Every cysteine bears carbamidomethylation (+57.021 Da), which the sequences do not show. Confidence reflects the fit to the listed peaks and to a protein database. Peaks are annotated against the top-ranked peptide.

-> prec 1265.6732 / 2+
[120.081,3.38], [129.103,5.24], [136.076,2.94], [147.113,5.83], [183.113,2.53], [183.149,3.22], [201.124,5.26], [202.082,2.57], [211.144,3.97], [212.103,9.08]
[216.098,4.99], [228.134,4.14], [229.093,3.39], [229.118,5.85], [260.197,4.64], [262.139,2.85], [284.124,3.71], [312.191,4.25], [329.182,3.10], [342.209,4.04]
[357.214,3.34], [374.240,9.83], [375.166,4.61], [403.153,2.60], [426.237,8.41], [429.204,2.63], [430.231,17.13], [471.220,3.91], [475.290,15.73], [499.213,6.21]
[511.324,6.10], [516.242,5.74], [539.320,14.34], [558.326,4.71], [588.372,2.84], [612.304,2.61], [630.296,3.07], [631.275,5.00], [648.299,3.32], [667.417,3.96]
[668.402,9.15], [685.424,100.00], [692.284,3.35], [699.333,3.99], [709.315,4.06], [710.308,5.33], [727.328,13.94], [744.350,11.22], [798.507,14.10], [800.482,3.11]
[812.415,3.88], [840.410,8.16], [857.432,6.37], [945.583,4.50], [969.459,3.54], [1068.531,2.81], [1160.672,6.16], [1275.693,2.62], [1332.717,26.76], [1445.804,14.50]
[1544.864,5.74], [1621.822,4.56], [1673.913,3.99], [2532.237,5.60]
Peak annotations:
* 147.11 = y1+
* 260.20 = y2+
* 374.24 = y3+
* 475.29 = y4+
* 588.37 = y5+
* 685.42 = y6+
* 798.51 = y7+
* 945.58 = y8+
* 1160.67 = y10+
* 1275.69 = y11+
* 1332.72 = y12+
* 1445.80 = y13+
* 1544.86 = y14+
* 1673.91 = y15+
* 229.12 = b2+
* 744.35 = b7+
* 857.43 = b8+
* 129.10 = y1-H2O+
* 357.21 = y3-NH3+
* 667.42 = y6-H2O+
* 668.40 = y6-NH3+
* 612.30 = b6-H2O+
* 727.33 = b7-NH3+
* 840.41 = b8-NH3+
* 969.46 = b9-NH3+
* 1068.53 = b10-NH3+
* 201.12 = a2+
* 183.15 = int. LP-CO
* 202.08 = int. SN
* 211.14 = int. LP
* 216.10 = int. NT
* 228.13 = int. NL
* 229.09 = int. NN
* 312.19 = int. PLT
* 329.18 = int. LTN
* 426.24 = int. PLTN
* 471.22 = int. NNLE
* 539.32 = int. PLTNL
* 120.08 = imm(F)
Assignment: LDLSSNNLEVIGDNTFLPLTNLK
Estimated confidence: very strong
Intensity explained: 75%
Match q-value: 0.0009
Observed mass: 2529.332 Da

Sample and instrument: The study's record names Spodoptera frugiperda and Trichoplusia ni. Recorded for this sample: strain: Sf21; material: cells; extract: tryptic peptides, high pH reversed-phase prefractionated; method: MaxQuant Andromeda peak list, HCD FTMS. Protein digestion was performed with trypsin. Fragments with a clear isotope pattern were recalculated as singly charged ions.